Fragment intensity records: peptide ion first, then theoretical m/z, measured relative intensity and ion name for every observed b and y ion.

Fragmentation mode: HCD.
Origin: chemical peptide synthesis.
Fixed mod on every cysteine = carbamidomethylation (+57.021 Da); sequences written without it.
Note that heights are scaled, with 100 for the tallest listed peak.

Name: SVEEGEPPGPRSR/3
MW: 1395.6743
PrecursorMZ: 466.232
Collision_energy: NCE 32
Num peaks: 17
175.119 3 y1
187.108 19 b2
262.151 1 y2
286.667 1 y5(2+)
316.150 2 b3
335.193 7 y6(2+)
383.720 100 y7(2+)
448.241 2 y8(2+)
476.752 32 y9(2+)
515.305 1 y4
541.273 32 y10(2+)
572.326 1 y5
605.794 81 y11(2+)
655.328 1 y12(2+)
669.379 4 y6
766.432 5 y7
952.496 1 y9

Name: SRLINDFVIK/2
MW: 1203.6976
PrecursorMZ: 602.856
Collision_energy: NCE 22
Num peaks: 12
147.113 43 y1
260.197 45 y2
359.265 7 y3
423.727 8 b7(2+)
473.261 22 b8(2+)
506.334 64 y4
529.803 10 b9(2+)
699.378 75 b6
846.447 22 b7
848.488 9 y7
945.515 100 b8
1058.599 67 b9

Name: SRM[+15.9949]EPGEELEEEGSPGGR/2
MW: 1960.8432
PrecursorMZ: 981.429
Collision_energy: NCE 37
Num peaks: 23
175.119 35 y1
232.140 7 y2
244.140 37 b2
289.162 6 y3
386.215 64 y4
473.247 15 y5
520.218 17 b4
523.235 4 b9(2+)
530.268 100 y6
659.311 49 y7
721.823 21 y14(2+)
788.353 46 y8
803.335 4 b7
917.396 31 y9
932.378 12 b8
1030.480 36 y10
1159.523 27 y11
1174.505 5 b10
1288.565 6 y12
1345.587 17 y13
1432.590 4 b12
1442.639 100 y14
1571.682 12 y15

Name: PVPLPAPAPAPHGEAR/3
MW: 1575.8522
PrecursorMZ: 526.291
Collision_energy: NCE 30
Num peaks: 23
175.119 2 y1
197.128 24 b2
246.156 5 y2
294.181 5 b3
333.670 8 y6(2+)
407.265 4 b4
417.714 31 y8(2+)
432.220 2 y4
453.233 5 y9(2+)
501.759 100 y10(2+)
537.278 17 y11(2+)
569.279 2 y5
575.355 3 b6
585.804 82 y12(2+)
642.346 7 y13(2+)
666.332 11 y6
690.873 11 y14(2+)
737.369 2 y7
834.422 25 y8
905.459 3 y9
1002.512 19 y10
1073.549 3 y11
1170.601 6 y12

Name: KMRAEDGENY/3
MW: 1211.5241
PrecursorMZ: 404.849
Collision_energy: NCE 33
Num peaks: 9
182.081 100 y1
308.665 10 b5(2+)
366.179 23 b6(2+)
394.690 43 b7(2+)
459.211 22 b8(2+)
616.324 30 b5
731.350 19 b6
788.372 34 b7
917.415 22 b8